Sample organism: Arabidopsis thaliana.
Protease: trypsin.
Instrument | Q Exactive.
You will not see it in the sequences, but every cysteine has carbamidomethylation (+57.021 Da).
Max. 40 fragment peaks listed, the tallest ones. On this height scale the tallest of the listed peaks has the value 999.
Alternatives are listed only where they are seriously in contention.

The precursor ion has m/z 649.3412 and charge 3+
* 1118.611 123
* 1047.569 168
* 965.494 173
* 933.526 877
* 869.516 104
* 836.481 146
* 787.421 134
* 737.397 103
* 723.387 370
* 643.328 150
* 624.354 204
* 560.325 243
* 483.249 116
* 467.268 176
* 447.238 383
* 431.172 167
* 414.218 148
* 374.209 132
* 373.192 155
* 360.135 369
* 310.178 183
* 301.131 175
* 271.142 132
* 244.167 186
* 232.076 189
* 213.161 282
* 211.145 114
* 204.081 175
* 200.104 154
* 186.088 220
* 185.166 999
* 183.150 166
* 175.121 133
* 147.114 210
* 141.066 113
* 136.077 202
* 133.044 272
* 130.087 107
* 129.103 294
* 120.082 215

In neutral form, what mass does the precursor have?
Result 1945.002 Da; calc: (m/z − 1.00728) × 3.

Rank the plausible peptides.
LVCAQAANANPLYLHYK
Confidence: high, 99%
Other contenders: n/a

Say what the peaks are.
- y1-18, 129.103
- y1-17, 130.087
- immonium C(cam), 133.044
- immonium Y, 136.077
- y1, 147.114
- internal PL-28, 183.150
- a2, 185.166
- internal AN, 186.088
- internal AQ, 200.104
- internal CA-28, 204.081
- internal PL, 211.145
- b2, 213.161
- internal CA, 232.076
- internal AQA, 271.142
- internal HY, 301.131
- y2, 310.178
- internal CAQ, 360.135
- b3, 373.192
- internal PLY, 374.209
- internal YLH, 414.218
- internal CAQA, 431.172
- y3, 447.238
- y7(2+), 467.268
- y4, 560.325
- internal PLYLH, 624.354
- b6, 643.328
- y5, 723.387
- y14(2+), 787.421
- y6, 836.481
- y7, 933.526
- y8, 1047.569
- y9, 1118.611

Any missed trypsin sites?
None were missed.